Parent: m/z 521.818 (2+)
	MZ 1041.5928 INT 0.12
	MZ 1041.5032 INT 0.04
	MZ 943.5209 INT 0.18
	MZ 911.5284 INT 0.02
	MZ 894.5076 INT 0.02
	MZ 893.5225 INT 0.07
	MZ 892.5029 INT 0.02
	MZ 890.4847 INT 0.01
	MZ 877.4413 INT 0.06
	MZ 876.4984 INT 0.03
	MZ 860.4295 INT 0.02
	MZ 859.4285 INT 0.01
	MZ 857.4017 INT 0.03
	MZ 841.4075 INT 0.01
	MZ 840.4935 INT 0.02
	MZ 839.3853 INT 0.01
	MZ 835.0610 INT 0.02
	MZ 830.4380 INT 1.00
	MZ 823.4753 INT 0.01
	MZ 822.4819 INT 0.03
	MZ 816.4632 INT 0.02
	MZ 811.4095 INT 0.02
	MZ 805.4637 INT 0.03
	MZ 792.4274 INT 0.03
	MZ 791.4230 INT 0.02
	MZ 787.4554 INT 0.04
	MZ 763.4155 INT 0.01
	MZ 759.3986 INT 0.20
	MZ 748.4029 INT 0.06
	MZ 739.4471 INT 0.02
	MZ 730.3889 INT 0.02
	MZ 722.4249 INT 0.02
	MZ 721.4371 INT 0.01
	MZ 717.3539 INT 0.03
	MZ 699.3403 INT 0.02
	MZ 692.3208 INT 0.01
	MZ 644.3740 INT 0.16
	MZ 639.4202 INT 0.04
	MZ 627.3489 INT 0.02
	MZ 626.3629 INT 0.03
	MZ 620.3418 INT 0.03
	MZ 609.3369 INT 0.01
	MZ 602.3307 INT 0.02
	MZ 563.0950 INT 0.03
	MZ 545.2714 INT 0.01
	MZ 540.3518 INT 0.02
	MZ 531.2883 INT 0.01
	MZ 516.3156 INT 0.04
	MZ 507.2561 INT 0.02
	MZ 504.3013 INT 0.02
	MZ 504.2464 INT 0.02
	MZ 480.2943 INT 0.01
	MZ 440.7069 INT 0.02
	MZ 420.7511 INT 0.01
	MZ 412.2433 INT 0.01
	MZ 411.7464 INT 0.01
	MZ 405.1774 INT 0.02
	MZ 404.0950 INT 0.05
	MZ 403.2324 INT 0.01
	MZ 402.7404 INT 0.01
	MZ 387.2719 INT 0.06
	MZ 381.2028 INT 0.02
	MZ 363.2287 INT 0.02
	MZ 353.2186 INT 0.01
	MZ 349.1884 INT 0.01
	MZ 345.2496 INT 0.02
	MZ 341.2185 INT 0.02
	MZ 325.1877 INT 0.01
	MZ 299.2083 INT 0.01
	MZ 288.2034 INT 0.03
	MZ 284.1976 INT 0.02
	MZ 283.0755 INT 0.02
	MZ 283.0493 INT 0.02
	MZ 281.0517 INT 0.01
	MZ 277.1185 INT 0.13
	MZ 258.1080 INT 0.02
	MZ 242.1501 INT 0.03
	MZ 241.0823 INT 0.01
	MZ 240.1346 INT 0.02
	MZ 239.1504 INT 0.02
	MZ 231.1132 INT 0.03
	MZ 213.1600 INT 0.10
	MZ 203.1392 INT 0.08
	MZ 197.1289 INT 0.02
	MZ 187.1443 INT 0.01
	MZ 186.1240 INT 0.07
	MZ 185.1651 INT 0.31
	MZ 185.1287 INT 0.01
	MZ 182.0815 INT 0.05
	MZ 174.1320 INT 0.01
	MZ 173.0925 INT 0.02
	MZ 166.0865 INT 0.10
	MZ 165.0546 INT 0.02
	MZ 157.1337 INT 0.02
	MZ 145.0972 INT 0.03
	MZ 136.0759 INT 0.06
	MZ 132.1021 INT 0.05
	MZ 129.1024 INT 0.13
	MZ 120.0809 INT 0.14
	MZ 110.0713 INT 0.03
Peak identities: 132.1021 is y1 | 203.1392 is y2 | 626.3629 is b5 | 739.4471 is b6 | 840.4935 is b7 | 420.7511 is b7^2 | 911.5284 is b8 | 185.1287 is y2-H2O | 239.1504 is b2-H2O | 240.1346 is b2-NH3 | 353.2186 is b3-NH3 | 480.2943 is b4-H2O | 609.3369 is b5-NH3 | 721.4371 is b6-H2O | 722.4249 is b6-NH3 | 822.4819 is b7-H2O | 823.4753 is b7-NH3 | 411.7464 is b7-H2O^2 | 893.5225 is b8-H2O | 894.5076 is b8-NH3
Proposed peptide: QKIQQLTAL - 90%
PTMs: none | Chemical formula: C46H83N13O14 | Bond coverage: 4 of 8 | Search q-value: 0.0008 | Taxon: Homo sapiens | Observed mass: 1041.621 Da | Order not shown by the fragments: Q1-Q5
Probable co-eluting peptide: VLADQEVRL (2+, m/z 521.80): 213.1600 is b2 | 284.1976 is b3 | 288.2034 is y2 | 387.2719 is y3 | 516.3156 is y4 | 644.3740 is y5 | 759.3986 is y6 | 830.4380 is y7 | 943.5209 is y8

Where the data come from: The biological source of the sample is Homo sapiens. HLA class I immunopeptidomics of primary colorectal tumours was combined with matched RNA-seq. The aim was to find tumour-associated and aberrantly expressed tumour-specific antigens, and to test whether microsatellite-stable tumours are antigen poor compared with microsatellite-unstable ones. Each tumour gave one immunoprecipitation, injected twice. The peptides under study were measured in the absence of a protease digestion step. Which instrument? Orbitrap Ascend.